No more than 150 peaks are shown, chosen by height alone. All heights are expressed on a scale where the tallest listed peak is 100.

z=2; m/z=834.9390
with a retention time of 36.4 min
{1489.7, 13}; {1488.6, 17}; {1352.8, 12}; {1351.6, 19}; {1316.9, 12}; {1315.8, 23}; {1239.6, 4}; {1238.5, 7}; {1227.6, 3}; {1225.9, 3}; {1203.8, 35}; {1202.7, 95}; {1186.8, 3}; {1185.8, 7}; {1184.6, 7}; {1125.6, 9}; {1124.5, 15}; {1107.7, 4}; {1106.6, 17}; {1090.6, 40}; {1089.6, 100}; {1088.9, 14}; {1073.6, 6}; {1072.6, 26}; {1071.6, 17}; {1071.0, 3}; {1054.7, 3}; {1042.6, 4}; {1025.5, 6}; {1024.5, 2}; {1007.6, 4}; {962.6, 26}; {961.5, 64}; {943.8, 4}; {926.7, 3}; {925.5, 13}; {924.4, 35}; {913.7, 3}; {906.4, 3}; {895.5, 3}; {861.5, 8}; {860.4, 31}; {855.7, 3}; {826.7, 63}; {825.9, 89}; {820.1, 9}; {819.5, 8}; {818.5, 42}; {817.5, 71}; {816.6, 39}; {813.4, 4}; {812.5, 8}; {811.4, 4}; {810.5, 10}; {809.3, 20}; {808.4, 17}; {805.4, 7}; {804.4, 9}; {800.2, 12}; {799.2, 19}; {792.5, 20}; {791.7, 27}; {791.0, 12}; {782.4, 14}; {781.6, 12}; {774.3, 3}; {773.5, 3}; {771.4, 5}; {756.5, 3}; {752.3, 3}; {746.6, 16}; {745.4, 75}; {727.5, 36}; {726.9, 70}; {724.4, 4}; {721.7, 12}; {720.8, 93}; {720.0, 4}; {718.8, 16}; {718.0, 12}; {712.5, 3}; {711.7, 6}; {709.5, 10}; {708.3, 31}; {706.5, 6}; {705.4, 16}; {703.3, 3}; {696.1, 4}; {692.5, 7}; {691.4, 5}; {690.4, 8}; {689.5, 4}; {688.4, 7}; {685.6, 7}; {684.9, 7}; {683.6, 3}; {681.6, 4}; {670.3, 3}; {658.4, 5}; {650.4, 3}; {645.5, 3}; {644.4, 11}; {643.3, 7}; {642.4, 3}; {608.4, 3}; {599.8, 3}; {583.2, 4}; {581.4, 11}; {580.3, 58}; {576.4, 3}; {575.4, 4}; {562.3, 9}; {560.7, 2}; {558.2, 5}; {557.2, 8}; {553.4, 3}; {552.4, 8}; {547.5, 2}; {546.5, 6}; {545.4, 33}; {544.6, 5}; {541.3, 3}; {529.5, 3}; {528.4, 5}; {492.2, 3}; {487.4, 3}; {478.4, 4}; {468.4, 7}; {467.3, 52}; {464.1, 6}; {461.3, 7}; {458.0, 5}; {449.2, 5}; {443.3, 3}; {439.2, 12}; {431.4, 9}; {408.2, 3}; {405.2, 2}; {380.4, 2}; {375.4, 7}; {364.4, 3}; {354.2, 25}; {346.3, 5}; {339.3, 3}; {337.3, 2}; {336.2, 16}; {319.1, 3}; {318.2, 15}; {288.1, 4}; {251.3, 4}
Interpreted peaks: y2 (318.2), y3 (431.4), y5 (644.4), y6 (745.4), y7 (860.4), y8 (961.5), y9 (1089.6), y10 (1202.7), y11 (1315.8), y12(2+) (726.9), y13(2+) (791.7), b3 (354.2), b4 (467.3), b5 (580.3), b6 (708.3), b7 (809.3), b8 (924.4), b9 (1025.5), b10 (1124.5), b11 (1238.5), b12 (1351.6), b13 (1488.6), y9-18 (1071.6), y9-17 (1072.6), y10-18 (1184.6), y12-18(2+) (718.0), b3-18 (336.2), b4-18 (449.2), b5-18 (562.3), b6-18 (690.4), b8-18 (906.4), b10-18 (1106.6), a4 (439.2), a5 (552.4), y4 or y9(2+) (545.4), precursor-18(2+) (825.9), b4 iso1 (468.4), b5 iso1 (581.4), y5 iso1 (645.5), b6 iso1 (709.5), y6 iso1 (746.6), b7 iso1 (810.5), y7 iso1 (861.5), b8 iso1 (925.5), y8 iso1 (962.6), y9-17 iso1 (1073.6), y9 iso1 (1090.6), b10-18 iso1 (1107.7), b10 iso1 (1125.6), y10 iso1 (1203.8), b11 iso1 (1239.6), y11 iso1 (1316.9), b12 iso1 (1352.8), b13 iso1 (1489.7)
Possible identities:
  SEHLIQTDTVNLHR(+6), high, 99%
Molecular formula: C64[13C]6H115N23O24
Share of listed intensity explained: 61%
Backbone bonds with an ion: 13 of 13
Observed mass: 1667.863 Da

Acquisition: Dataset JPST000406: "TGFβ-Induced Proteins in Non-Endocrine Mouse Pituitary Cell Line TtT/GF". Sample from Mus musculus. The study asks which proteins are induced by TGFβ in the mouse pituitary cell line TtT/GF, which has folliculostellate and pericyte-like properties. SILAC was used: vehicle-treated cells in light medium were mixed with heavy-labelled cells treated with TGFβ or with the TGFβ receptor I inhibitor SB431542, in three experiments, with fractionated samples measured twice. Experimental condition: strain: TtT/GF; material: cultured cells; silac mix: vehicle (light) and TGFβ (heavy); fraction: fraction 13. Digestion: trypsin. Tandem mass spectra were obtained on LTQ Orbitrap. Expect fragment mass errors of up to 0.5 m/z.